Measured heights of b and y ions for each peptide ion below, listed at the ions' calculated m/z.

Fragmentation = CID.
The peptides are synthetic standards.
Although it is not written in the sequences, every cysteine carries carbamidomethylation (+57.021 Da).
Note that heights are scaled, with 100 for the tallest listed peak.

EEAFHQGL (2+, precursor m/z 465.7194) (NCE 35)
132.102 1 y1
189.123 19 y2
259.092 8 b2
301.158 2 y5++
317.182 12 y3
330.130 3 b3
336.677 62 y6++
400.172 3 b7++
401.198 3 y7++
454.241 100 y4
601.309 47 y5
614.257 2 b5
672.346 35 y6
799.337 3 b7

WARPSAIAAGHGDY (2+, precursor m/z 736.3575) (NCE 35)
414.225 8 b3
437.706 3 y9++
491.188 15 y4
529.749 2 y11++
548.210 13 y5
559.796 32 b11++
588.307 20 b12++
598.310 1 b5
607.799 4 y12++
619.247 14 y6
643.318 2 y13++
645.821 100 b13++
669.347 6 b6
690.284 19 y7
782.431 27 b7
803.368 3 y8
853.468 26 b8
874.405 1 y9
924.505 35 b9
981.526 43 b10
1058.490 13 y11
1118.585 3 b11

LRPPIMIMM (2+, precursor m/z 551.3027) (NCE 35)
270.192 12 b2
281.099 24 y2
354.715 2 b6++
394.183 3 y3
411.257 18 b7++
476.777 100 b8++
525.223 5 y4
577.382 5 b5
708.423 10 b6
821.507 52 b7
832.413 24 y7
952.547 15 b8

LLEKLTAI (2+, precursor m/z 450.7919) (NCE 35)
132.102 13 y1
203.139 3 y2
227.175 16 b2
304.187 10 y3
356.218 3 b3
385.245 100 b7++
394.250 16 y7++
417.271 6 y4
484.313 3 b4
545.366 6 y5
597.397 13 b5
674.408 52 y6
698.445 6 b6
769.482 58 b7
787.492 6 y7

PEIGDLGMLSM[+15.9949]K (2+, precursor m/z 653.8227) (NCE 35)
227.103 46 b2
294.148 5 y2
340.187 20 b3
381.180 20 y3
397.208 14 b4
398.209 5 y7++
484.233 3 y9++
494.264 28 y4
512.235 51 b5
540.775 11 y10++
605.296 3 y11++
625.319 32 b6
682.326 49 y6
795.410 68 y7
813.381 11 b8
910.437 17 y8
926.465 15 b9
967.459 80 y9
1013.497 3 b10
1080.543 100 y10
1160.533 3 b11
1209.585 8 y11

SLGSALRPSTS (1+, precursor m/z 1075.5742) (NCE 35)
391.182 5 y4
416.214 4 b5
529.298 4 b6
547.283 3 y5
660.367 7 y6
685.399 100 b7
731.405 7 y7
782.452 2 b8
818.437 5 y8
869.484 8 b9
875.458 11 y9
970.532 51 b10
988.542 78 y10